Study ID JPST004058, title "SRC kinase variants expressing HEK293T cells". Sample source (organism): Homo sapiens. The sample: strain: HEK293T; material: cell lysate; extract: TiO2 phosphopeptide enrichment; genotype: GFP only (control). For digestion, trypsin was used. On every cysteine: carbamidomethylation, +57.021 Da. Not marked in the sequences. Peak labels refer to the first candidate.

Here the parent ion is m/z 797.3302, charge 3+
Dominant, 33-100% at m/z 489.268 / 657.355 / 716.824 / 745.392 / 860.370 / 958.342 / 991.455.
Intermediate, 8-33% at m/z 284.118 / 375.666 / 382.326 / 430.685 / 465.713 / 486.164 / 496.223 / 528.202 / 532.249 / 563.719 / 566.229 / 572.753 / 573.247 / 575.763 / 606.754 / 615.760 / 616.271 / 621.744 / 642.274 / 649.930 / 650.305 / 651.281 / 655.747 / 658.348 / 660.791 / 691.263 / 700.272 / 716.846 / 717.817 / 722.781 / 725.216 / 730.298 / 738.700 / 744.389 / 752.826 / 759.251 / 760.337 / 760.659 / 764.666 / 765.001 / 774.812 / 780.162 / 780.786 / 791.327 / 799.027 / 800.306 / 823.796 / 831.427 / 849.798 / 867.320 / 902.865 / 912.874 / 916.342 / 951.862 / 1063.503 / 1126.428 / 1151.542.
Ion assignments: {"y5": 489.268, "y7 +PA": 657.355, "y8 +S": 744.389, "y9 +S": 831.427, "y10 +C": 991.455, "y10²⁺": 496.223, "y15²⁺": 716.824, "y18²⁺ +S(+79.97)PQ": 912.874, "b4": 566.229, "b7 +S(+79.97)PQ": 958.342, "b8²⁺ +P": 528.202, "b9 +A": 1126.428, "b9²⁺": 563.719, "b12²⁺ +DSA": 700.272, "b14²⁺ +CS": 823.796, "b15²⁺ +S": 867.320, "b7-H3PO4": 860.370, "b7-H3PO4²⁺": 430.685, "b11-H3PO4²⁺": 615.760, "b11-H2O²⁺": 655.747, "b12-H3PO4²⁺": 651.281, "b12-H2O²⁺": 691.263, "b14-H3PO4²⁺": 774.812, "prec-H3PO4³⁺": 764.666, "prec-H2O³⁺": 791.327, "prec-H3PO4³⁺+i": 765.001}
Likeliest peptide: RES(+79.97)IS(+79.97)PQPADSACSSPAPSTGK (probable, 90%)
Chemical formula: C90H150N28O42P2S
Intensity explained: 62%
Backbone bonds with an ion: 9 of 21
Precursor neutral mass: 2388.969 Da
Residues the ladder does not order: R1-I4, S5-Q7, D10-A12, P16-A17, P18-K22